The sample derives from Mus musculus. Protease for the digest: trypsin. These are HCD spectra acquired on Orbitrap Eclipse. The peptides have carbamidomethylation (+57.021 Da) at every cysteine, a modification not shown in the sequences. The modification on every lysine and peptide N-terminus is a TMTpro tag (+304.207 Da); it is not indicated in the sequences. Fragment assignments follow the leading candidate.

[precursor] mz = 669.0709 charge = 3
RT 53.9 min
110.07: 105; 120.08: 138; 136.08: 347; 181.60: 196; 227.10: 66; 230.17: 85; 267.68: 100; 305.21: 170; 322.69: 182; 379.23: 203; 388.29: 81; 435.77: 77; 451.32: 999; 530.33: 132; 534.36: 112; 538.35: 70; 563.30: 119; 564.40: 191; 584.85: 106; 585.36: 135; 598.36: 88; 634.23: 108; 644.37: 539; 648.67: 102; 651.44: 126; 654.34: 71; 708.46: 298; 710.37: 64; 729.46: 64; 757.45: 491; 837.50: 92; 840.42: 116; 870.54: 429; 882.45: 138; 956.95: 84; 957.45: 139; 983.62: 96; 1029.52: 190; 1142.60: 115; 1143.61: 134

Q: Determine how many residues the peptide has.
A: It has 13 residues.

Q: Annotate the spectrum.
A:
ion	m/z
tag ion	305.21
y1	451.32
b2	530.33
y2	564.40
b3	644.37
y3	651.44
y4	708.46
a4	729.46
b4	757.45
y5	837.50
b5	870.54
b6	983.62

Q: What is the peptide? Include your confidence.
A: PQNLLINAEGSIK
P(correct): 0.99

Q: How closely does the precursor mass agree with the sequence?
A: The error is +2.2 ppm relative to the theoretical m/z of 669.0694.

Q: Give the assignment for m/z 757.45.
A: Ion b4 is the peak at m/z 757.45: the first 4 residues (PQNL), charge 1+.

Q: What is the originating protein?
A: Cyclin-dependent kinase 2 (Cdk2, P97377), residues 130 to 142.

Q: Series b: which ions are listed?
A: b2, b3, b4, b5 and b6.